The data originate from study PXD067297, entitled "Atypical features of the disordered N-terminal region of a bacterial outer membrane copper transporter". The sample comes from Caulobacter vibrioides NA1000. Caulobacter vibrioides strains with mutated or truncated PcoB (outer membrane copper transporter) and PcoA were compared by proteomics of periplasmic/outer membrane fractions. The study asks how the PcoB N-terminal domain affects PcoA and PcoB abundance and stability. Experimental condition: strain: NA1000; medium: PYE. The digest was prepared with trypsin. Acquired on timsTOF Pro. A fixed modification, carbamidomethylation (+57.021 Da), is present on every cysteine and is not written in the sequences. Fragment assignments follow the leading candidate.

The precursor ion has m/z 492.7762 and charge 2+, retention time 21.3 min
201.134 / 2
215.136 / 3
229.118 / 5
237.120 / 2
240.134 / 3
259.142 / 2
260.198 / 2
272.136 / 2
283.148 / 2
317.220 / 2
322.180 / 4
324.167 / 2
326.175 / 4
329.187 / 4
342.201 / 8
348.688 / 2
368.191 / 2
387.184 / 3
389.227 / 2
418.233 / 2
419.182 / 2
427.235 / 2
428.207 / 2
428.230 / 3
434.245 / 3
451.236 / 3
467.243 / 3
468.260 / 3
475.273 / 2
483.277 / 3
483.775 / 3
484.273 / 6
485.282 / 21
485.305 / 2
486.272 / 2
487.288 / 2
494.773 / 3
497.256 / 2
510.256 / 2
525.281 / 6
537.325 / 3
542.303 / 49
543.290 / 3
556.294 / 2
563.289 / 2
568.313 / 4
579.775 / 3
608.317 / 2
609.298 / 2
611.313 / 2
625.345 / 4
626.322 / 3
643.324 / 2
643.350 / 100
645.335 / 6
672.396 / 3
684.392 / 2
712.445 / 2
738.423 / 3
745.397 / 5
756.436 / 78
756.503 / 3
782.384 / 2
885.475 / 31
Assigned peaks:
485.282: y4
542.303: y5 +G
643.350: y6 +T
322.180: y6^2
756.436: y7 +I
885.475: y8 +E
229.118: b2 +VE
342.201: b3 +I
272.136: y2-NH3
468.260: y4-NH3
525.281: y5-NH3
625.345: y6-H2O
626.322: y6-NH3
738.423: y7-H2O
483.775: precursor-H2O^2
215.136: internal-IT
368.191: internal-GPVN
Rank 1: VEITGPVNR
Conf.: 99%
Runners-up: none found
PTMs: none; Calculated monoisotopic mass: 983.5400 Da; Error: -2.2 ppm; Backbone bonds with an ion: 5 of 8; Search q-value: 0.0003; Taxon: Caulobacter vibrioides